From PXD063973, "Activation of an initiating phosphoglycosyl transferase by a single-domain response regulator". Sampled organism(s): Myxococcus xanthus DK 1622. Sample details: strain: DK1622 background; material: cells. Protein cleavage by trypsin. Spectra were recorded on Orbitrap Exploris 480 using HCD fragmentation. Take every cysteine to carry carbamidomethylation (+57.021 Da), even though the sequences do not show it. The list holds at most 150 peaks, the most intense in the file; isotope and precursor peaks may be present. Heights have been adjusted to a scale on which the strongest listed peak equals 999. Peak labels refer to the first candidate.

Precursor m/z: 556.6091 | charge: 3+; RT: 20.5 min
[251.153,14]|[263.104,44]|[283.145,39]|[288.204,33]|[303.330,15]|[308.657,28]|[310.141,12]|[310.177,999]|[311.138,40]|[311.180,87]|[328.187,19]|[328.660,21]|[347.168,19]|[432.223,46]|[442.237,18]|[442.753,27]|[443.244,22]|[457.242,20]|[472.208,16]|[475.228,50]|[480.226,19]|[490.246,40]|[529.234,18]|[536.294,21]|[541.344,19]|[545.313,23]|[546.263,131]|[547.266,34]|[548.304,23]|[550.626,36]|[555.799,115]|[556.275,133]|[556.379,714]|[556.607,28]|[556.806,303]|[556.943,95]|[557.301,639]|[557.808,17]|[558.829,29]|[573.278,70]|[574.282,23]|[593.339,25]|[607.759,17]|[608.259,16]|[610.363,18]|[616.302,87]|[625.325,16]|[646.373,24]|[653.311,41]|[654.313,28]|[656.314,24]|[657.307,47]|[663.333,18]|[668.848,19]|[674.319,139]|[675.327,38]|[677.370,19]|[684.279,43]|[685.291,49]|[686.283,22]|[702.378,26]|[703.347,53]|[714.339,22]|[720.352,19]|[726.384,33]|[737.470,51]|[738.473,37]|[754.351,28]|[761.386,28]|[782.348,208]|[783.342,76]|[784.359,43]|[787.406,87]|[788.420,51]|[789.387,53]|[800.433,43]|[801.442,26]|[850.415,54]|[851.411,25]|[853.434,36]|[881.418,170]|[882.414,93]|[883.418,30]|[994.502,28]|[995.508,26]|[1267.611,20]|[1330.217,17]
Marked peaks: 347.168 y3; 475.228 y4; 546.263 y5; 674.319 y6; 787.406 y7; 490.246 b4; 653.311 b5; 782.348 b6; 881.418 b7; 994.502 b8; 529.234 y5-NH3; 656.314 y6-H2O; 328.660 y6-H2O++; 754.351 a6; 556.607 parent+++; 547.266 y5 M+1; 654.313 b5 M+1; 675.327 y6 M+1; 882.414 b7 M+1; 883.418 b7 M+2; 995.508 b8 M+1
Sequences that fit:
* RFEGYEVLQAQDGR, probability 99%
Modifications: none
Elemental formula: C72H110N22O24
Calculated monoisotopic mass: 1666.8063 Da
Explained intensity: 21%
Cleavages seen: 8 of 13
Protein: DNA-binding response regulator (MXAN_1349, Q1DCL7)
Species: Myxococcus xanthus
Observed mass: 1666.805 Da
Peptide ends: one end was not made by the enzyme